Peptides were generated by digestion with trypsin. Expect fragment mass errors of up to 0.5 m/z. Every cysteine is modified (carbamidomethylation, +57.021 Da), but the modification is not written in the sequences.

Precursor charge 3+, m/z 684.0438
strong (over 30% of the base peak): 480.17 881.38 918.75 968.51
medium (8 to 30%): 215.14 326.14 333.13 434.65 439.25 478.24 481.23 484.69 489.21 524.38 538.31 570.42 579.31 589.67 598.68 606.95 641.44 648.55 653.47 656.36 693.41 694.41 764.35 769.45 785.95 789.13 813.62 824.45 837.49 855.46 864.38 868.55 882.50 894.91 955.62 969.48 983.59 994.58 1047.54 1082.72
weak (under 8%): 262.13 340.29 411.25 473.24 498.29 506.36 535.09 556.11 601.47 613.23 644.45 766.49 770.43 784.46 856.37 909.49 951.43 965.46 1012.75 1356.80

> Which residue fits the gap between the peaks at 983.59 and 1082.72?
Here the gap is 99.13, a match for valine (V) with its residue mass of 99.07.

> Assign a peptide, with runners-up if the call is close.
{"TLPIVFLAQVSGMNVFASR": 0.99}

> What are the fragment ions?
b2 (215.14), y2 (262.13), y3 (333.13), y4 (480.17), y4 M+1 (481.23), y9++ (484.69), b5-H2O (506.36), b5 (524.38), y5 (579.31), y11++ (598.68), b6-H2O (653.47), y6 (693.41), y14++ (764.35), b7-H2O (766.49), b7 (784.46), b15++ (785.95), y15++ (813.62), y7 (824.45), b8-H2O (837.49), b8 (855.46), y8-NH3 (864.38), y8 (881.38), y8 M+1 (882.50), b17++ (894.91), y17-H2O++ (909.49), y17++ (918.75), y9-NH3 (951.43), y9 (968.51), y9 M+1 (969.48), b9 (983.59), b10 (1082.72)